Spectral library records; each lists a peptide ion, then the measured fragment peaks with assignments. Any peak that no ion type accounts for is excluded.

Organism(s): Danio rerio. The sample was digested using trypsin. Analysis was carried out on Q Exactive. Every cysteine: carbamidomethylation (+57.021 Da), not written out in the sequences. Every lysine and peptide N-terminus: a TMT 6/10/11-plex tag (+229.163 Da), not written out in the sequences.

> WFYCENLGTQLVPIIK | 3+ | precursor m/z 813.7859
101.071	4	imm Q
120.081	4	imm F
183.150	22	int. PI-CO
211.144	16	int. PI
230.114	5	int. TQ
230.170	28	intact tag
376.275	37	y1
416.250	19	b1
489.360	47	y2
563.319	25	b2
602.446	5	y3
699.496	100	y4
726.379	29	b3
886.411	19	b4
1015.458	8	b5
1129.504	37	b6
1242.585	5	b7
1243.582	7	b7 isotope
1299.602	6	b8
Confidence in the match: 99%

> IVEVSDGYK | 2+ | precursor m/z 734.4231
136.076	8	imm Y
230.171	100	intact tag
315.260	15	a1
343.255	33	b1
376.277	13	y1
571.368	30	b3
596.361	34	y3
798.414	9	y5
872.492	12	b6
Confidence in the match: 99%

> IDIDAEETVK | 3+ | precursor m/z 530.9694
102.055	20	imm E
230.171	89	intact tag
376.276	100	y1
458.282	22	b2
475.344	20	y2
576.393	20	y3
686.390	73	b4
757.430	16	b5
Confidence in the match: 99%

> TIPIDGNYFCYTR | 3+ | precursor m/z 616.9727
120.081	20	imm F
133.043	5	imm C(cam)
136.076	48	imm Y
175.119	19	y1
230.170	30	intact tag
259.141	7	y2-NH3
276.167	6	y2
303.224	7	a1
308.106	5	int. FC
326.171	9	int. PID
331.218	47	b1
416.307	20	a2
422.204	5	y3-NH3
426.291	9	b2-H2O
439.231	8	y3
444.302	100	b2
513.361	3	a3
541.355	6	b3
599.260	23	y4
626.444	7	a4
654.438	10	b4
746.330	22	y5
769.467	8	b5
909.389	3	y6
940.531	7	b7
1080.456	3	y8
Confidence in the match: 99%

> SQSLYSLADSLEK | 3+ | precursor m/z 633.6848
136.076	44	imm Y
230.171	100	intact tag
253.163	8	y2^2+
376.276	63	y1
445.262	9	b2
487.309	11	y2-H2O
505.319	28	y2
514.282	9	b3-H2O
532.293	57	b3
645.379	51	b4
705.437	10	y4
808.443	13	b5
877.463	29	b6-H2O
895.475	31	b6
Confidence in the match: 99%